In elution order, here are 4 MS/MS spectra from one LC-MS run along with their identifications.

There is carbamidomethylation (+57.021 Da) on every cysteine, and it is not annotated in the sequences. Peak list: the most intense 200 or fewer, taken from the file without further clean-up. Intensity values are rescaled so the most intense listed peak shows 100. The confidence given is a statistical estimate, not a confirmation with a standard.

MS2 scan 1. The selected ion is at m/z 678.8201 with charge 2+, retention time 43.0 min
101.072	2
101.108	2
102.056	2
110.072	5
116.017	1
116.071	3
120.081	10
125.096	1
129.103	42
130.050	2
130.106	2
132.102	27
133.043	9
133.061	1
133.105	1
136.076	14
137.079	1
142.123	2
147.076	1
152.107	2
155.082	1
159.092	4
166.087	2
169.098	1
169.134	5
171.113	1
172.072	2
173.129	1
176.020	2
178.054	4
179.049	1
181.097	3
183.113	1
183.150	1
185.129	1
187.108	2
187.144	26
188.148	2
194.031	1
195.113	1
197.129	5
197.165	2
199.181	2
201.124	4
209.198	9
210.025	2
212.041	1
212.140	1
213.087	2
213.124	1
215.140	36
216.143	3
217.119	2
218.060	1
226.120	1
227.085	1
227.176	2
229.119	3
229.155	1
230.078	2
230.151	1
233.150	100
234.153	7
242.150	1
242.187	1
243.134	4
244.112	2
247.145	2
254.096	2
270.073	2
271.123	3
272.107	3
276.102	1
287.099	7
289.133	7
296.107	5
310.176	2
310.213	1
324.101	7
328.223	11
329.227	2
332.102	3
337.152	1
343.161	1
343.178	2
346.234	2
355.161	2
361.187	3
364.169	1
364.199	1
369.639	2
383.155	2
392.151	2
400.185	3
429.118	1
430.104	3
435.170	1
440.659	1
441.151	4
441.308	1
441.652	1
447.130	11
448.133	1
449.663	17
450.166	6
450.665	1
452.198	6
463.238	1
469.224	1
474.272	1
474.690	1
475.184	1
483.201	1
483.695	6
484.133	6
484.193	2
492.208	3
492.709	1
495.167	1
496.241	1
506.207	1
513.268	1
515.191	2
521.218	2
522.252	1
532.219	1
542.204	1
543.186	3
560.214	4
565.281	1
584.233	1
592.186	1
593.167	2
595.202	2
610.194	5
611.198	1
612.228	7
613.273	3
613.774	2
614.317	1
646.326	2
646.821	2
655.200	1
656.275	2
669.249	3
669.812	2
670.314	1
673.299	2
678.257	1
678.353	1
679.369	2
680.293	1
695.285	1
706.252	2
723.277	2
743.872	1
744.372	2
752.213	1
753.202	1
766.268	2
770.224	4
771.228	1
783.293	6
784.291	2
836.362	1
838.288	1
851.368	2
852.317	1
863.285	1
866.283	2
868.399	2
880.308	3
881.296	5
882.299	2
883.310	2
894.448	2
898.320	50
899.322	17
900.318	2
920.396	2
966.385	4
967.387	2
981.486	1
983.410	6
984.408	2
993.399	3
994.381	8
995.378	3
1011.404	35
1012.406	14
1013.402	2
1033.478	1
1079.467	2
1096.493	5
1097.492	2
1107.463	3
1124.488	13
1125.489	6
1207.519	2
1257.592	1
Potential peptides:
1. KCYCGNDLLTL - almost certain
Peaks accounted for: {"132.102": "y(1) +L", "233.150": "y(2) +T", "346.234": "y(3) +L", "289.133": "b(2) +KC", "452.198": "b(3) +Y", "612.228": "b(4) +C", "669.249": "b(5) +G", "783.293": "b(6) +N", "392.151": "b(6)^2+", "898.320": "b(7) +D", "449.663": "b(7)^2+", "1011.404": "b(8) +L", "506.207": "b(8)^2+", "1124.488": "b(9) +L", "613.273": "b(10)^2+ +T", "215.140": "y(2)-H2O", "328.223": "y(3)-H2O", "441.308": "y(4)-H2O", "271.123": "b(2)-H2O", "272.107": "b(2)-NH3", "435.170": "b(3)-NH3", "595.202": "b(4)-NH3", "766.268": "b(6)-NH3", "880.308": "b(7)-H2O", "881.296": "b(7)-NH3", "440.659": "b(7)-H2O^2+", "441.151": "b(7)-NH3^2+", "993.399": "b(8)-H2O", "994.381": "b(8)-NH3", "1107.463": "b(9)-NH3", "1207.519": "b(10)-H2O", "101.108": "a(1)", "584.233": "a(4)", "983.410": "a(8)", "1096.493": "a(9)", "669.812": "parent-H2O^2+", "172.072": "GN internal", "199.181": "LL-CO internal", "201.124": "DL-CO internal", "218.060": "CG internal", "227.176": "LL internal", "229.119": "DL internal", "230.078": "ND internal", "287.099": "GND internal", "296.107": "CY-CO internal", "324.101": "CY internal", "332.102": "CGN internal", "343.161": "NDL internal", "400.185": "GNDL internal", "447.130": "CGND internal", "484.133": "CYC internal", "495.167": "YCGN internal", "133.043": "Imm-C(cam)", "136.076": "Imm-Y", "133.105": "y(1) isotope", "137.079": "Imm-Y isotope", "216.143": "y(2)-H2O isotope", "234.153": "y(2) isotope", "329.227": "y(3)-H2O isotope", "441.652": "b(7)-NH3^2+ isotope", "448.133": "CGND internal isotope", "450.166": "b(7)^2+ isotope", "450.665": "b(7)^2+ 2nd isotope", "613.774": "b(10)^2+ isotope", "670.314": "parent-H2O^2+ isotope", "784.291": "b(6) isotope", "882.299": "b(7)-NH3 isotope", "899.322": "b(7) isotope", "900.318": "b(7) 2nd isotope", "984.408": "a(8) isotope", "995.378": "b(8)-NH3 isotope", "1012.406": "b(8) isotope", "1013.402": "b(8) 2nd isotope", "1097.492": "a(9) isotope", "1125.489": "b(9) isotope"}

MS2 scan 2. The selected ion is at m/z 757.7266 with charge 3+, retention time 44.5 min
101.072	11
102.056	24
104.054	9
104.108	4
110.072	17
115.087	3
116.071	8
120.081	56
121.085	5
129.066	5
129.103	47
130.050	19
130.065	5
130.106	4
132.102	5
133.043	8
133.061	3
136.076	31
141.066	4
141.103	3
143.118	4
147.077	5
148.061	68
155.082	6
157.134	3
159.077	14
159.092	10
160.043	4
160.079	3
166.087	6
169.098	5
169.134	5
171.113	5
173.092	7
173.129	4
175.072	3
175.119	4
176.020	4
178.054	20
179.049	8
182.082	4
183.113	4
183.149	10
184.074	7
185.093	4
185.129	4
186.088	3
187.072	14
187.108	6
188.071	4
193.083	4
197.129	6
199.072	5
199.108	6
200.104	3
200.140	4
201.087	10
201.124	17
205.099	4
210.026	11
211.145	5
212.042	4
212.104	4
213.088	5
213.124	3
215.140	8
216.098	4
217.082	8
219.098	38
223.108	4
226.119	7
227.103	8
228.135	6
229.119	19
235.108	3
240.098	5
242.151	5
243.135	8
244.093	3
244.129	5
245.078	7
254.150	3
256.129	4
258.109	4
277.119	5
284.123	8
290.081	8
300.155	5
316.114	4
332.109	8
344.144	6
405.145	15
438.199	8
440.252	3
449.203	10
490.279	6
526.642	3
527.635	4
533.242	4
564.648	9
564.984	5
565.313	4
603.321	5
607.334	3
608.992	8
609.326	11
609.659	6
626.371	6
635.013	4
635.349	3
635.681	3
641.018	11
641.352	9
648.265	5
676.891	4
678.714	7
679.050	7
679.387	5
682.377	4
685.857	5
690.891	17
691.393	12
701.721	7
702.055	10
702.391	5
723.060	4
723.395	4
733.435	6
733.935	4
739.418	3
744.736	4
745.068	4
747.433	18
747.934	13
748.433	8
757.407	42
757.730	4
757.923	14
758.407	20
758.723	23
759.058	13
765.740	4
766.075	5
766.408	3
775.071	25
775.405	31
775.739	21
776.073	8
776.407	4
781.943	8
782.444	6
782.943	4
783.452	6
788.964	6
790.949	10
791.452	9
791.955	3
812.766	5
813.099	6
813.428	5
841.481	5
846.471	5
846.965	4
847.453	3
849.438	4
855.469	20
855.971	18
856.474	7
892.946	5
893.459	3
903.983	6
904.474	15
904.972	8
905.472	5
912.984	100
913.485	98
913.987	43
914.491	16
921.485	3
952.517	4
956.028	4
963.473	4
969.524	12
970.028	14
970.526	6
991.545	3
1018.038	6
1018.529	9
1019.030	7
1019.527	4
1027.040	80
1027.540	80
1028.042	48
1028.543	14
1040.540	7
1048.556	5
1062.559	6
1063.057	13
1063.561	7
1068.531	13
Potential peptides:
1. KAARNLEARIQELSEDLDAE - highly likely
Peaks accounted for: {"148.061": "y(1) +E", "219.098": "y(2) +A", "200.140": "b(2) +KA", "626.371": "b(11)^2+", "690.891": "b(12)^2+ +E", "747.433": "b(13)^2+ +L", "790.949": "b(14)^2+ +S", "855.469": "b(15)^2+ +E", "912.984": "b(16)^2+ +D", "969.524": "b(17)^2+ +L", "1027.040": "b(18)^2+ +D", "1062.559": "b(19)^2+ +A", "130.050": "y(1)-H2O", "201.087": "y(2)-H2O", "316.114": "y(3)-H2O", "183.113": "b(2)-NH3", "254.150": "b(3)-NH3", "682.377": "b(12)-NH3^2+", "781.943": "b(14)-H2O^2+", "846.471": "b(15)-H2O^2+", "903.983": "b(16)-H2O^2+", "904.474": "b(16)-NH3^2+", "1018.038": "b(18)-H2O^2+", "1018.529": "b(18)-NH3^2+", "757.730": "parent^3+", "300.155": "LDA internal", "332.109": "SED internal", "344.144": "DLD internal", "101.072": "Imm-Q", "102.056": "Imm-E", "691.393": "b(12)^2+ isotope", "747.934": "b(13)^2+ isotope", "748.433": "b(13)^2+ 2nd isotope", "782.444": "b(14)-H2O^2+ isotope", "782.943": "b(14)-H2O^2+ 2nd isotope", "791.452": "b(14)^2+ isotope", "791.955": "b(14)^2+ 2nd isotope", "846.965": "b(15)-H2O^2+ isotope", "855.971": "b(15)^2+ isotope", "856.474": "b(15)^2+ 2nd isotope", "904.972": "b(16)-NH3^2+ isotope", "905.472": "b(16)-NH3^2+ 2nd isotope", "913.485": "b(16)^2+ isotope", "913.987": "b(16)^2+ 2nd isotope", "914.491": "b(16)^2+ 3rd isotope", "970.028": "b(17)^2+ isotope", "970.526": "b(17)^2+ 2nd isotope", "1019.030": "b(18)-NH3^2+ isotope", "1019.527": "b(18)-NH3^2+ 2nd isotope", "1027.540": "b(18)^2+ isotope", "1028.042": "b(18)^2+ 2nd isotope", "1028.543": "b(18)^2+ 3rd isotope", "1063.057": "b(19)^2+ isotope", "1063.561": "b(19)^2+ 2nd isotope"}

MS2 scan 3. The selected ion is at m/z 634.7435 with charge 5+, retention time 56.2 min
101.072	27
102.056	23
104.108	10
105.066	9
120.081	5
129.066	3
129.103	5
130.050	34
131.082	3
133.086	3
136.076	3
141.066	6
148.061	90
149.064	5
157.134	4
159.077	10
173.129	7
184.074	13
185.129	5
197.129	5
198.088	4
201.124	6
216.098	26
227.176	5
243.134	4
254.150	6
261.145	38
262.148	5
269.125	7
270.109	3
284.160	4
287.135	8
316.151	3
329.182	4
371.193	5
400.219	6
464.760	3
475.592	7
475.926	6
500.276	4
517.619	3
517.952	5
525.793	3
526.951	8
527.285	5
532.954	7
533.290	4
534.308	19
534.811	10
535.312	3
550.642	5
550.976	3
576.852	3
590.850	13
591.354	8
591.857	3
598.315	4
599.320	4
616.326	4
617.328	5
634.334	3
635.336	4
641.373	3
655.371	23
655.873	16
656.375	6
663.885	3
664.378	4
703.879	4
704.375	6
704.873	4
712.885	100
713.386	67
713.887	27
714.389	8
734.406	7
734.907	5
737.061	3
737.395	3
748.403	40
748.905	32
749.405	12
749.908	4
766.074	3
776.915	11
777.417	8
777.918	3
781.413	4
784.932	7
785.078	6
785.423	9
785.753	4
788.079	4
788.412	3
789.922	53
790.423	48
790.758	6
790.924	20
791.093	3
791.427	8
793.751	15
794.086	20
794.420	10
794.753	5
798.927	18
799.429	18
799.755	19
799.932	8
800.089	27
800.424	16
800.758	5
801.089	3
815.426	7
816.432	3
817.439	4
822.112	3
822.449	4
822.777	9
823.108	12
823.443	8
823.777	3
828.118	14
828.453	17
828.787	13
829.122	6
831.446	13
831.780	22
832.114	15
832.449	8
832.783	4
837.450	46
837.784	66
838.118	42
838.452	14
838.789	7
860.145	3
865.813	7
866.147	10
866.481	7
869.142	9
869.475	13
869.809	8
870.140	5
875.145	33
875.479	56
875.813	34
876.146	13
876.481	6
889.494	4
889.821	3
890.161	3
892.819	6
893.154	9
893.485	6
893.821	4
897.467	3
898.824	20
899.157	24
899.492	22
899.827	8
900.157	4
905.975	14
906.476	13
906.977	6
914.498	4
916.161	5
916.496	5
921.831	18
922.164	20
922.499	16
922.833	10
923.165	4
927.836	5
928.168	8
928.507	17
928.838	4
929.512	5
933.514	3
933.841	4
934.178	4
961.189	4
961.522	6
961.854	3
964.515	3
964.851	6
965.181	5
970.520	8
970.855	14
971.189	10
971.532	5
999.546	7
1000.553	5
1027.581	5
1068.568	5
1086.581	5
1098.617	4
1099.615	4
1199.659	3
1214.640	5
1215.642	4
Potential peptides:
1. KARNRLQAELEDATVDLERSTLLASQLE - almost certain
Peaks accounted for: {"148.061": "y(1) +E", "261.145": "y(2) +L", "534.308": "b(9)^2+", "590.850": "b(10)^2+ +L", "655.371": "b(11)^2+ +E", "712.885": "b(12)^2+ +D", "475.592": "b(12)^3+", "748.403": "b(13)^2+ +A", "798.927": "b(14)^2+ +T", "532.954": "b(14)^3+", "905.975": "b(16)^2+ +VD", "737.061": "b(19)^3+ +LER", "766.074": "b(20)^3+ +S", "837.450": "b(22)^3+ +TL", "875.145": "b(23)^3+ +L", "898.824": "b(24)^3+ +A", "927.836": "b(25)^3+ +S", "970.520": "b(26)^3+ +Q", "130.050": "y(1)-H2O", "243.134": "y(2)-H2O", "371.193": "y(3)-H2O", "1099.615": "y(10)-H2O", "525.793": "b(9)-NH3^2+", "703.879": "b(12)-H2O^2+", "704.375": "b(12)-NH3^2+", "789.922": "b(14)-H2O^2+", "897.467": "b(16)-NH3^2+", "131.082": "AS-CO internal", "141.066": "AS-H2O internal", "157.134": "LA-CO internal", "159.077": "AS internal", "173.129": "TV-CO internal", "185.129": "LA internal", "198.088": "SQ-H2O internal", "201.124": "TV internal", "216.098": "SQ internal", "227.176": "LL internal", "269.125": "ASQ-H2O internal", "287.135": "ASQ internal", "316.151": "TVD internal", "329.182": "SQL internal", "400.219": "LASQ internal", "101.072": "Imm-Q", "102.056": "Imm-E", "149.064": "y(1) isotope", "262.148": "y(2) isotope", "475.926": "b(12)^3+ isotope", "533.290": "b(14)^3+ isotope", "534.811": "b(9)^2+ isotope", "535.312": "b(9)^2+ 2nd isotope", "591.354": "b(10)^2+ isotope", "591.857": "b(10)^2+ 2nd isotope", "655.873": "b(11)^2+ isotope", "656.375": "b(11)^2+ 2nd isotope", "704.873": "b(12)-NH3^2+ isotope", "713.386": "b(12)^2+ isotope", "713.887": "b(12)^2+ 2nd isotope", "714.389": "b(12)^2+ 3rd isotope", "737.395": "b(19)^3+ isotope", "748.905": "b(13)^2+ isotope", "749.405": "b(13)^2+ 2nd isotope", "749.908": "b(13)^2+ 3rd isotope", "790.423": "b(14)-H2O^2+ isotope", "790.924": "b(14)-H2O^2+ 2nd isotope", "791.427": "b(14)-H2O^2+ 3rd isotope", "799.429": "b(14)^2+ isotope", "799.932": "b(14)^2+ 2nd isotope", "837.784": "b(22)^3+ isotope", "838.118": "b(22)^3+ 2nd isotope", "838.452": "b(22)^3+ 3rd isotope", "875.479": "b(23)^3+ isotope", "875.813": "b(23)^3+ 2nd isotope", "876.146": "b(23)^3+ 3rd isotope", "899.157": "b(24)^3+ isotope", "899.492": "b(24)^3+ 2nd isotope", "899.827": "b(24)^3+ 3rd isotope", "906.476": "b(16)^2+ isotope", "906.977": "b(16)^2+ 2nd isotope", "928.168": "b(25)^3+ isotope", "928.507": "b(25)^3+ 2nd isotope", "928.838": "b(25)^3+ 3rd isotope", "970.855": "b(26)^3+ isotope", "971.189": "b(26)^3+ 2nd isotope", "971.532": "b(26)^3+ 3rd isotope"}

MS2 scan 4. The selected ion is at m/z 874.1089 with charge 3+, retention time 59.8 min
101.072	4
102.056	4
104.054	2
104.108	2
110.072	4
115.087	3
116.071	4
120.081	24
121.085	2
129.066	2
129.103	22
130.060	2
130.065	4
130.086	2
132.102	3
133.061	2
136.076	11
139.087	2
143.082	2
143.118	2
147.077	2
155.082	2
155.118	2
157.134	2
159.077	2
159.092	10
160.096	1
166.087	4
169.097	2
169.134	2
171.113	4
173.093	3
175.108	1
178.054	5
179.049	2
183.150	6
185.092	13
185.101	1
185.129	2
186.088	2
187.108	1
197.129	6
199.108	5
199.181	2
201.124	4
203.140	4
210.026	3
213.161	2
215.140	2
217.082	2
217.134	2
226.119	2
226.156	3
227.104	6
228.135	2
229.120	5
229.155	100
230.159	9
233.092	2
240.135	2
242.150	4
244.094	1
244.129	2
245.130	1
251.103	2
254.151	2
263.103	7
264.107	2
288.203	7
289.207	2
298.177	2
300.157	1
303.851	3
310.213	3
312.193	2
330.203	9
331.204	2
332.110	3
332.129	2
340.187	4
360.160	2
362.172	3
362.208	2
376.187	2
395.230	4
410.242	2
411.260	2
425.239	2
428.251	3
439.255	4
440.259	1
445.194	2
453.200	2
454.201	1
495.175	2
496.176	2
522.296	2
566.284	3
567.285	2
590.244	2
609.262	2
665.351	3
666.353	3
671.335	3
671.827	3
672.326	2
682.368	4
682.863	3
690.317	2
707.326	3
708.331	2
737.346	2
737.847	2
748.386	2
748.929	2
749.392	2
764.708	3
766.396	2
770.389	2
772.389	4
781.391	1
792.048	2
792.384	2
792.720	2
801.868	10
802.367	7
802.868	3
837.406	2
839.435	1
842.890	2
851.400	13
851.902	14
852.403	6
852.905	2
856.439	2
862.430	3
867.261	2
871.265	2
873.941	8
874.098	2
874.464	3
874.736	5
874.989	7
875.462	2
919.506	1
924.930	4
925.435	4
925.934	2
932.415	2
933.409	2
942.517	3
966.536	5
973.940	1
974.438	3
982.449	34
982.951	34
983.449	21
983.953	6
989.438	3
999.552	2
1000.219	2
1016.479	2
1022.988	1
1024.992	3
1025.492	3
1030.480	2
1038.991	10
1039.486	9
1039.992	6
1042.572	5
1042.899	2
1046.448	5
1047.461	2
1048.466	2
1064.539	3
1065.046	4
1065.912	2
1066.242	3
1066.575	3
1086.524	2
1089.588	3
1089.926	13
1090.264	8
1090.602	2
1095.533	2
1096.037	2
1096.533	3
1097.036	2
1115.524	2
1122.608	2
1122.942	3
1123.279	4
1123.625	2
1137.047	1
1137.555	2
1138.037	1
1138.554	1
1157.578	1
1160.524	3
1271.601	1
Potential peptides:
1. KGIENETCGGPKAMEVFDLLTTPI - almost certain
Peaks accounted for: {"132.102": "y(1) +I", "229.155": "y(2) +P", "330.203": "y(3) +T", "919.506": "y(8)", "428.251": "b(4)", "671.335": "b(6) +NE", "772.389": "b(7) +T", "932.415": "b(8) +C", "989.438": "b(9) +G", "1271.601": "b(12) +GPK", "671.827": "b(13)^2+ +A", "737.346": "b(14)^2+ +M", "801.868": "b(15)^2+ +E", "851.400": "b(16)^2+ +V", "924.930": "b(17)^2+ +F", "982.449": "b(18)^2+ +D", "1038.991": "b(19)^2+ +L", "1095.533": "b(20)^2+ +L", "312.193": "y(3)-H2O", "169.097": "b(2)-NH3", "410.242": "b(4)-H2O", "842.890": "b(16)-NH3^2+", "973.940": "b(18)-NH3^2+", "1030.480": "b(19)-NH3^2+", "1086.524": "b(20)-H2O^2+", "1137.047": "b(21)-H2O^2+", "143.118": "GI-CO internal", "155.082": "GP internal", "171.113": "GI internal", "197.129": "LT-H2O internal", "199.108": "TP internal", "201.124": "EV-CO internal", "215.140": "LT internal", "226.156": "PK internal", "229.120": "EV internal", "244.094": "EN internal", "263.103": "FD internal", "300.157": "GIE internal", "332.129": "AME internal", "360.160": "MEV internal", "362.172": "VFD internal", "376.187": "EVF internal", "102.056": "Imm-E", "104.054": "Imm-M", "120.081": "Imm-F", "121.085": "Imm-F isotope", "230.159": "y(2) isotope", "264.107": "FD internal isotope", "331.204": "y(3) isotope", "672.326": "b(13)^2+ isotope", "737.847": "b(14)^2+ isotope", "802.367": "b(15)^2+ isotope", "802.868": "b(15)^2+ 2nd isotope", "851.902": "b(16)^2+ isotope", "852.403": "b(16)^2+ 2nd isotope", "852.905": "b(16)^2+ 3rd isotope", "925.435": "b(17)^2+ isotope", "925.934": "b(17)^2+ 2nd isotope", "974.438": "b(18)-NH3^2+ isotope", "982.951": "b(18)^2+ isotope", "983.449": "b(18)^2+ 2nd isotope", "983.953": "b(18)^2+ 3rd isotope", "1039.486": "b(19)^2+ isotope", "1039.992": "b(19)^2+ 2nd isotope", "1096.037": "b(20)^2+ isotope", "1096.533": "b(20)^2+ 2nd isotope", "1097.036": "b(20)^2+ 3rd isotope", "1137.555": "b(21)-H2O^2+ isotope"}

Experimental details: The specimen is from Macrostomum lignano. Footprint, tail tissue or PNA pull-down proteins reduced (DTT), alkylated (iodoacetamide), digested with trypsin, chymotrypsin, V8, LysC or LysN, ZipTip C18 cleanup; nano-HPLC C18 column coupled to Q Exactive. Conditions of this sample: strain: DV1; material: tail tissue; extract: deglycosylated. Proteins were subjected to digestion with Lys-N. MS instrument: Q Exactive | fragmentation: HCD.